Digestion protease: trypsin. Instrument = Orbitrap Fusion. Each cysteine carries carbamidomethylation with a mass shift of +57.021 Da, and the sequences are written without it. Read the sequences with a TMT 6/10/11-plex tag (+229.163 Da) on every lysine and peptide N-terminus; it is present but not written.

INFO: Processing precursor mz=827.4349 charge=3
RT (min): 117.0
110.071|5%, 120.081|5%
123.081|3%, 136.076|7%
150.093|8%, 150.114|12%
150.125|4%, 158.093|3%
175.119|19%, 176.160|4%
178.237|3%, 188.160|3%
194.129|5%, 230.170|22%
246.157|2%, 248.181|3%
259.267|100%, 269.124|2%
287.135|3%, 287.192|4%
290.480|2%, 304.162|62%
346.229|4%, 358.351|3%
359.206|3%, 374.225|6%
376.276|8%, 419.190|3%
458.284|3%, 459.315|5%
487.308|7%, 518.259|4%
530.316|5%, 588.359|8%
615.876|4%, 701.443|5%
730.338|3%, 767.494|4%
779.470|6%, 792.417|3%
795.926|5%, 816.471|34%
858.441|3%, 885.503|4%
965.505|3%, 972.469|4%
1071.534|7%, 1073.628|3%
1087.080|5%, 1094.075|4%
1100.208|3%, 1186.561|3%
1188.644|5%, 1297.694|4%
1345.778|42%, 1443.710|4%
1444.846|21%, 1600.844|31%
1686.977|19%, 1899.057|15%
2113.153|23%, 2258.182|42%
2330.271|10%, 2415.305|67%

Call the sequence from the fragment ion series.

A precursor at m/z 827.4349 with charge 3+ means a neutral mass of 2479.283 Da.

The y ions, taken from the C-terminus, build up from water plus a proton (19.018):
y1 175.119: +156.101 = R
y2 304.162: +129.043 = E
y3 419.190: +115.028 = D
y4 518.259: +99.069 = V
Gap from the last y ion to MH+: 1962.03 = an unread stretch

b series, read from the N-terminus, starting from a proton (1.007):
b1 287.192: +286.185 = G with the terminal +229.16
b2 374.225: +87.033 = S
b3 487.308: +113.083 = L/I
b4 588.359: +101.051 = T
b5 701.443: +113.084 = L/I
b6 816.471: +115.028 = D
b(n) 1345.778: +529.307 = an unread stretch
b(n) 1444.846: +99.068 = V
b(n) 1686.977: +242.131 = a gap that fits E + L/I (order open)

b 1686.977 plus y 518.259 differs from the neutral mass plus two protons by 276.06 = a gap that fits E + M(+15.99) (order open)

That gives GSLTLD[529.307 Da]V[242.131 Da][276.06 Da]VDER; these steps do not settle the rest. Leu and Ile weigh the same, so both are written L.

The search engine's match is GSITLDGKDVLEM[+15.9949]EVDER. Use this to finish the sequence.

GK[+229.1629]D accounts for the 529.307 gap (calc. 529.306).
LE accounts for the 242.131 gap (calc. 242.127).
M[+15.9949]E accounts for the 276.06 gap (calc. 276.078).
The whole peptide comes to 2479.288 Da, against 2479.283 measured.

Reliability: firm, 99%
Explained peaks: 158.093 y1-NH3; 175.119 y1; 230.170 cleaved tag; 287.135 y2-NH3; 287.192 b1; 304.162 y2; 346.229 a2; 374.225 b2; 419.190 y3; 459.315 a3; 487.308 b3; 518.259 y4; 530.316 int. DGK; 588.359 b4; 615.876 b8++; 701.443 b5; 730.338 y6-CH4SO; 779.470 b11++; 816.471 b6; 972.469 y8-CH4SO; 1071.534 y9-CH4SO; 1186.561 y10-CH4SO; 1345.778 b9; 1444.846 b10; 1600.844 y12-CH4SO; 1686.977 b12; 1899.057 b14-CH4SO; 2113.153 b16-CH4SO